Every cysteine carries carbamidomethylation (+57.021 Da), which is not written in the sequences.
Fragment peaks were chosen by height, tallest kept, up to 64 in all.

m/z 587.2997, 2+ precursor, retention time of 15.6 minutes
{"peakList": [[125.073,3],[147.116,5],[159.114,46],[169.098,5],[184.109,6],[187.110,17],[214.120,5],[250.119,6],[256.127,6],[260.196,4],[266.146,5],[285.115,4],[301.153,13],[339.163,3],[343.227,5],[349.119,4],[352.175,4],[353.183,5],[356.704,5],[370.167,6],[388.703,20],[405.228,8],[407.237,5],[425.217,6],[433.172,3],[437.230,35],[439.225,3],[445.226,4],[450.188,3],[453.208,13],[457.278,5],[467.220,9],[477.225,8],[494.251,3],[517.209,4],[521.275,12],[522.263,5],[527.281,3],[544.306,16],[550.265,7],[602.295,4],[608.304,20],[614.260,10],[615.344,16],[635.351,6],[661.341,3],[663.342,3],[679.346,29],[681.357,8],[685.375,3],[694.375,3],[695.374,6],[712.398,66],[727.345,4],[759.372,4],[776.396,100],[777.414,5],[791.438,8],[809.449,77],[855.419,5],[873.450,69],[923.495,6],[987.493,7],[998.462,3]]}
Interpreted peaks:
- y2, 260.20
- y3, 407.24
- y4, 521.28
- y5, 608.30
- y6, 679.35
- y7, 776.40
- y7 2+, 388.70
- y8, 873.45
- y8 2+, 437.23
- y9, 987.49
- y9 2+, 494.25
- b2, 187.11
- b3, 301.15
- y4-CH4SO, 457.28
- y5-CH4SO, 544.31
- y6-CH4SO, 615.34
- y6-H2O, 661.34
- y7-CH4SO, 712.40
- y7-NH3, 759.37
- y7-CH4SO 2+, 356.70
- y8-CH4SO, 809.45
- y8-CH4SO 2+, 405.23
- y9-CH4SO, 923.50
- b2-H2O, 169.10
- a2, 159.11
- int. VN, 214.12
- int. PAS, 256.13
- int. SNM[Oxidation], 349.12
- int. PPAS, 353.18
- int. PASNM[Oxidation], 517.21
- int. PPASNM[Oxidation], 614.26
Call: SVNPPASNM[Oxidation]LK - 0.99
PTMs: oxidation on M9
Calculated mass: 1172.5860 Da
Intensity explained: 79%
Bonds covered: 8 of 10
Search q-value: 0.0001
Source protein: Cysteine rich secretory protein 3 (CRISP3, A0A5F9CMR4)
Order not fixed by the main ion series: S1-V2, L10-K11

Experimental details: In terms of species, the sample is from Oryctolagus cuniculus. The study asks whether 18 generations of selection for daily weight gain in a paternal rabbit line changed semen traits, the seminal plasma and sperm proteome, and fertility, by comparing two groups re-derived from vitrified embryos. These runs form a spectral library: a pool of seminal plasma from both groups, split into gel slices and run in data-dependent mode to support later SWATH quantification. The sample: strain: paternal line R; material: seminal plasma; extract: 1D SDS-PAGE gel slices, in-gel trypsin digest. Proteolysis was carried out with trypsin. Tandem mass spectra were obtained on TripleTOF 5600.